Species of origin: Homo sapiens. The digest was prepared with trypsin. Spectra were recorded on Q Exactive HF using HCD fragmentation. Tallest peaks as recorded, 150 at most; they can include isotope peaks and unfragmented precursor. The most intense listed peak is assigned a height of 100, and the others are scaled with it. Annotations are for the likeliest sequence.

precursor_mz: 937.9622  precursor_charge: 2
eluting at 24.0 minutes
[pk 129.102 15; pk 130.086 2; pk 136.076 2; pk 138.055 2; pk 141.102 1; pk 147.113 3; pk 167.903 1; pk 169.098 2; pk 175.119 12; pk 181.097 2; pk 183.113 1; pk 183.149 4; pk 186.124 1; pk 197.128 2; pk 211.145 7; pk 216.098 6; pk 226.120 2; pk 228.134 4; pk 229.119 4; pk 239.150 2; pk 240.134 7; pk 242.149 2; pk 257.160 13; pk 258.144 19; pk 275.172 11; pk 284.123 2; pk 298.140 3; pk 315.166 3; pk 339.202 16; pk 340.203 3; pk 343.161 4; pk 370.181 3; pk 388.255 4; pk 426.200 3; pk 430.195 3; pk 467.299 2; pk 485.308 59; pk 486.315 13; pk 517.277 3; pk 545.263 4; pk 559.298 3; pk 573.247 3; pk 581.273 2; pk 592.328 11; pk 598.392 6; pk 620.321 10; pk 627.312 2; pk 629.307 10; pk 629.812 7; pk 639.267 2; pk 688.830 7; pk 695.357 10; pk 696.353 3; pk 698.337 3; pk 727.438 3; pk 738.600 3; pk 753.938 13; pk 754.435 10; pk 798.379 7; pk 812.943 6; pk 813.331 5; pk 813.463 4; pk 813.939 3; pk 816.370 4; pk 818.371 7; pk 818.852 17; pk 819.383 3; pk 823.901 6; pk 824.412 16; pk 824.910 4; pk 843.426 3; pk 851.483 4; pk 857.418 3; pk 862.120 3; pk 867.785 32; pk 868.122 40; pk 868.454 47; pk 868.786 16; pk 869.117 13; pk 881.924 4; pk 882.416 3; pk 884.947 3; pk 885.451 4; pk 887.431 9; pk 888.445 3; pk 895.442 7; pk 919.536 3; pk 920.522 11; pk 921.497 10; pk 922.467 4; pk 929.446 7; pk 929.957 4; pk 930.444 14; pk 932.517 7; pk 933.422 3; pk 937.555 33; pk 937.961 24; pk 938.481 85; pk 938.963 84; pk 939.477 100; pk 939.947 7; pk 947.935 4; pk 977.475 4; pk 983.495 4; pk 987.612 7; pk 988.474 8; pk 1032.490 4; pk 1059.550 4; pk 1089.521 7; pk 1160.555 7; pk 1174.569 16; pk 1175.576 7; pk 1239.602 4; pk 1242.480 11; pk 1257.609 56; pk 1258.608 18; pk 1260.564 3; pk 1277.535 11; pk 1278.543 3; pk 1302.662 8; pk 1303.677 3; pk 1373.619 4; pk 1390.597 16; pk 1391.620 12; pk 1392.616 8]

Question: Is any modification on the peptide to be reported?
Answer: Yes, list carbamidomethylation on C10.

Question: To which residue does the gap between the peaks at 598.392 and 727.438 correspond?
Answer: The distance between the peaks is 129.046, which fits the residue mass of glutamate (E), 129.043.

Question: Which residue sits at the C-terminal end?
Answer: K, lysine.

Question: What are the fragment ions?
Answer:
mz,ion
129.102,y1-H2O
130.086,y1-NH3
147.113,y1
229.119,b2
257.160,y2-H2O
258.144,y2-NH3
275.172,y2
298.140,b3-H2O
315.166,int KDA
339.202,int PLQ
340.203,int PLQ+i
388.255,y3
426.200,b4-H2O
467.299,y4-H2O
485.308,y4
486.315,y4+i
573.247,b5
598.392,y5
639.267,b11^2
727.438,y6
816.370,b7
823.901,y14^2
929.446,prec-NH3^2
937.961,prec^2
988.474,b9
1059.550,y9
1174.569,y10
1175.576,y10+i
1277.535,b11
1278.543,b11+i
1302.662,y11
1390.597,b12

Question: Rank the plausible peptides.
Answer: LDSQEKDATC(+57.02)ELPLQK [very strong]